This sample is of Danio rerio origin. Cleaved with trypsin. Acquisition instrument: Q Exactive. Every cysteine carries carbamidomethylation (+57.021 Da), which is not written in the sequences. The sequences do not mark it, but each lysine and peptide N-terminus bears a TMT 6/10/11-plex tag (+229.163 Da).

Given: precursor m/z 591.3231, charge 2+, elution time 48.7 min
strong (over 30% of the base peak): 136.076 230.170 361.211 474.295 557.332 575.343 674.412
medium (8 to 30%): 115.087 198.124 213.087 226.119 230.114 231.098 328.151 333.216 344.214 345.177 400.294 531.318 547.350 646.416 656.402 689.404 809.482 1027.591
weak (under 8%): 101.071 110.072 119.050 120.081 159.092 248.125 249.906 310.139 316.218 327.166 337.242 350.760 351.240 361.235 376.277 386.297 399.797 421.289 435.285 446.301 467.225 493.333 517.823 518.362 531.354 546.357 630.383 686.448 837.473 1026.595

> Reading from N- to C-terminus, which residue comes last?
Threonine [T].

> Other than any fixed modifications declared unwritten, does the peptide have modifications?
No, nothing to report.

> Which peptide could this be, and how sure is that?
MLTVYPQT
Reliability: 99%

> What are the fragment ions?
imm(Q) = 101.07; imm(Y) = 136.08; int. PQ-CO = 198.12; int. PQ = 226.12; y2-H2O = 230.11; intact tag = 230.17; y2-NH3 = 231.10; y2 = 248.13; y3-H2O = 327.17; y3-NH3 = 328.15; a1 = 333.22; y3 = 345.18; b1 = 361.21; a2 = 446.30; b2 = 474.30; a3 = 547.35; b3-H2O = 557.33; b3 = 575.34; a4 = 646.42; b4-H2O = 656.40; b4 = 674.41; a5 = 809.48; b5 = 837.47

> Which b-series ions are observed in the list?
b1, b2, b3, b4 and b5.